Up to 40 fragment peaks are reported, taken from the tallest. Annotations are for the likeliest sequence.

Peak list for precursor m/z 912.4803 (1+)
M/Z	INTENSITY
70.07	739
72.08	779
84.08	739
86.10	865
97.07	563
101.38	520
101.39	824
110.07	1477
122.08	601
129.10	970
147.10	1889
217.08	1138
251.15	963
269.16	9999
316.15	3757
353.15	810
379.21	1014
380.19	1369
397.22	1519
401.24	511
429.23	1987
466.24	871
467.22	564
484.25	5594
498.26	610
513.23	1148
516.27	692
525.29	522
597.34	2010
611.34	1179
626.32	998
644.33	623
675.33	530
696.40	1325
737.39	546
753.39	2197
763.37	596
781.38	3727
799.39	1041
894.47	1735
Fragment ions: imm(V) at 72.08, imm(L/I) at 86.10, imm(H) at 110.07, b2 at 217.08, y2-H2O at 251.15, y2 at 269.16, b3 at 316.15, y3-H2O at 379.21, y3 at 397.22, a4 at 401.24, b4 at 429.23, y4-H2O at 466.24, y4-NH3 at 467.22, y4 at 484.25, b5-H2O at 498.26, b5 at 516.27, y5 at 597.34, b6-H2O at 626.32, b6 at 644.33, y6 at 696.40, a7 at 753.39, b7-H2O at 763.37, b7 at 781.38, parent-H2O at 894.47
Top candidate: SEVISQHL, probability 0.99
PTMs: none; Molecular formula: C39H65N11O14; Mass error: +1.9 ppm; Intensity explained: 77%; From protein: Nucleoprotein TPR (TPR, P12270); Location: 530-537; Neutral mass: 911.473 Da; Residues the ladder does not order: S1-E2

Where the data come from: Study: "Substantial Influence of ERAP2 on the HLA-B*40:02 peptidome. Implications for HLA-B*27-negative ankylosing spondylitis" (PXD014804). Material from Homo sapiens was analysed. No protease was used to prepare these peptides. Spectra from Q Exactive, fragmentation method HCD.